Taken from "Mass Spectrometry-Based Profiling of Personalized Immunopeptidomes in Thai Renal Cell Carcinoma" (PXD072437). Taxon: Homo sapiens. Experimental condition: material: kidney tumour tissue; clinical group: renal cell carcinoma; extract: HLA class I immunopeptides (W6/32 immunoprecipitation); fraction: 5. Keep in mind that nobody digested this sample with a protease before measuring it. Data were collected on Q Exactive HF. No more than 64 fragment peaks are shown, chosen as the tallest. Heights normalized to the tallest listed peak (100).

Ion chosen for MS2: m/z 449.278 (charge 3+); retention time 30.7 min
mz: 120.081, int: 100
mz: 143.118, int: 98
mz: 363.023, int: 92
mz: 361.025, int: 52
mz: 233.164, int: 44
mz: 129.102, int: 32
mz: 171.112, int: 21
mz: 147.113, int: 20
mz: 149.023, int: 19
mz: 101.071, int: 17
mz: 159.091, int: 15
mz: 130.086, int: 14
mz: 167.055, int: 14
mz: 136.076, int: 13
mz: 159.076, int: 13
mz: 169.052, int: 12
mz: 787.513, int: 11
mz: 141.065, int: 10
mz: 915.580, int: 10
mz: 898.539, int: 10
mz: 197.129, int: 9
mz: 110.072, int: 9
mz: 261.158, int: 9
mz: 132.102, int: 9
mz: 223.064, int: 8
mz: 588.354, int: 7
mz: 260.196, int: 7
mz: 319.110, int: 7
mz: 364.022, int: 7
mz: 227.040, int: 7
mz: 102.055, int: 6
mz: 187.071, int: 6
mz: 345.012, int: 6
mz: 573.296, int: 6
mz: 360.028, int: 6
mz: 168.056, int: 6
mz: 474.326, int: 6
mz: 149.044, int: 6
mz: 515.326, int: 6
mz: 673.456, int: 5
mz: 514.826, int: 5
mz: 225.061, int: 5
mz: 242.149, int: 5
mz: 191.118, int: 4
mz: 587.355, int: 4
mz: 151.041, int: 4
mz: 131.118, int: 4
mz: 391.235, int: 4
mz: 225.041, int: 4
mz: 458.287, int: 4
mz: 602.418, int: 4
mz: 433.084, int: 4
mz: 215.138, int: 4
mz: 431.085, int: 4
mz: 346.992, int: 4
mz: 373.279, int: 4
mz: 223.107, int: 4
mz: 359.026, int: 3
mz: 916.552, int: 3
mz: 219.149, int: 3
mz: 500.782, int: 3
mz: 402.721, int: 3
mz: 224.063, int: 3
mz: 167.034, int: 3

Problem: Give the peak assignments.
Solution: 147.113: y1+ +K | 260.196: y2+ +L | 373.279: y3+ +L | 474.326: y4+ +T | 602.418: y5+ +K | 673.456: y6+ +A | 787.513: y7+ +N | 915.580: y8+ +Q | 458.287: y8++ | 514.826: y9++ +L | 588.354: y10++ +F | 171.112: b2+ +AV | 129.102: y1-H2O+ | 130.086: y1-NH3+ | 898.539: y8-NH3+ | 143.118: a2+ | 101.071: imm. Q | 120.081: imm. F | 515.326: y9++ M+1

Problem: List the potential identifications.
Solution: AVFLQNAKTLLK (confidence 0.99)

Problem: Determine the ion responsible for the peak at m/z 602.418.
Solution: Peak at m/z 602.418, assigned y5+: the last 5 residues (KTLLK), charge 1+.

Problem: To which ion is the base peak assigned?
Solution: The ion imm. F gives the peak at m/z 120.081; it corresponds to the immonium ion of phenylalanine.

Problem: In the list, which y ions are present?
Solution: y1, y2, y3, y4, y5, y6, y7, y8, y9 and y10.

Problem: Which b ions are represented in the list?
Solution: b2.